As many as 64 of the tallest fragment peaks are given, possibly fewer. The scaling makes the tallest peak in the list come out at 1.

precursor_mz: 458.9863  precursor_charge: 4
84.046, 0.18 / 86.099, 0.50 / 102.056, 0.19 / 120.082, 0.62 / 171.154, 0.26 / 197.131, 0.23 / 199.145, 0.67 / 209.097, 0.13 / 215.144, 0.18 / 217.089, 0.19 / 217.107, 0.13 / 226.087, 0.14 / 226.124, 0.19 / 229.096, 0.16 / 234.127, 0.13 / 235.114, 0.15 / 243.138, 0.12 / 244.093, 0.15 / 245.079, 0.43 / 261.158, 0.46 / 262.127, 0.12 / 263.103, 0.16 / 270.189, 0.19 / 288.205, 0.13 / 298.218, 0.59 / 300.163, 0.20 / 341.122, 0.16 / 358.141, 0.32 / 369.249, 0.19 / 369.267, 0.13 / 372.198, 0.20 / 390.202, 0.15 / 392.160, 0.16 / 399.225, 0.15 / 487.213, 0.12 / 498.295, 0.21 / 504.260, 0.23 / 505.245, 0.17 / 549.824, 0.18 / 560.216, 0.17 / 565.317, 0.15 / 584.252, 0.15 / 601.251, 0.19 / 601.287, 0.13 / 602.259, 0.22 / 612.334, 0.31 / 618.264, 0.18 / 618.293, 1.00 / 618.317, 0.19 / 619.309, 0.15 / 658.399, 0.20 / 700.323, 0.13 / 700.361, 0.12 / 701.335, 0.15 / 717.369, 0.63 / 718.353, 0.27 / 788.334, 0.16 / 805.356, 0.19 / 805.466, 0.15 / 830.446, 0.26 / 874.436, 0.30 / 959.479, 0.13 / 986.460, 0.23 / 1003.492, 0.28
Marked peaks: [(261.158, "y2+"), (390.202, "y3+"), (618.293, "y5+"), (717.369, "y6+"), (830.446, "y7+"), (959.479, "y8+"), (199.145, "b2+"), (298.218, "b3+"), (369.249, "b4+"), (498.295, "b5+"), (612.334, "b6+"), (874.436, "b8+"), (1003.492, "b9+"), (487.213, "y4-NH3+"), (601.251, "y5-NH3+"), (700.323, "y6-NH3+"), (986.460, "b9-NH3+"), (229.096, "internal NN"), (244.093, "internal EN"), (245.079, "internal DE"), (263.103, "internal FD"), (358.141, "internal NNE"), (399.225, "internal VVAE"), (84.046, "Imm-E-H2O"), (86.099, "Imm-L/I"), (102.056, "Imm-E"), (120.082, "Imm-F")]
Leading candidate: VVVAENFDEIVNNENK
Confidence: 99%
Modifications: none | Mass error: +11.4 ppm | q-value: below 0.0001 | Protein match: Protein disulfide-isomerase A3 (PDIA3, P30101) | Protein's organism: Homo sapiens | Residues whose order the peaks leave open: F7-D8, N15-K16

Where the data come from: Sample origin: Homo sapiens. Raw data were re-searched with three search engines and a combined score under target-decoy FDR control. Runs are repeated analyses of the same fibroblast line, with no experimental groups. The protein sample was treated with trypsin for digestion. Instrument of acquisition: TripleTOF 5600.